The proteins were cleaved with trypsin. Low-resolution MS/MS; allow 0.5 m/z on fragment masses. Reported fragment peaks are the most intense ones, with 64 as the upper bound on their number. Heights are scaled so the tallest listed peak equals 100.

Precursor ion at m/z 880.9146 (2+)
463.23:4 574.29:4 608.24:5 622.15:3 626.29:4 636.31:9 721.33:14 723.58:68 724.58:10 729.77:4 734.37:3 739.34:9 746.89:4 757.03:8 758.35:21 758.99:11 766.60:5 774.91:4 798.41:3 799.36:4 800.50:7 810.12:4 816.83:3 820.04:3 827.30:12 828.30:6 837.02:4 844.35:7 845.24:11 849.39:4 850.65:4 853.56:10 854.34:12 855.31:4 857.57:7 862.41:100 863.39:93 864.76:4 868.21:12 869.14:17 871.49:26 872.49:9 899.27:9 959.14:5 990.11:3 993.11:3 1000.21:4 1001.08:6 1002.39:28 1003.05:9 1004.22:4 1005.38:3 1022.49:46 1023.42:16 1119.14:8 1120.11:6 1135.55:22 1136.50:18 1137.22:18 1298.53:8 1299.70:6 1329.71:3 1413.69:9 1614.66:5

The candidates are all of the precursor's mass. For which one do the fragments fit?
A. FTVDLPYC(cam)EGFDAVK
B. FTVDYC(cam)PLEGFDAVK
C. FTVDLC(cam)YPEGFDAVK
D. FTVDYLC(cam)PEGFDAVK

D fits best. The matched b and y ions number 7 for A, 9 for B, 9 for C and 13 for D.

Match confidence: firm, 99%
What each peak is:
463.23	b4
608.24	b5-H2O
626.29	b5
636.31	y6
721.33	b6-H2O
739.34	b6
757.03	y13^2+
798.41	y14-H2O^2+
844.35	y8-H2O
862.41	y8
899.27	b7
1022.49	y9
1023.42	y9 13C
1135.55	y10
1136.50	y10 13C
1298.53	y11
1299.70	y11 13C
1329.71	b11
1413.69	y12
1614.66	b14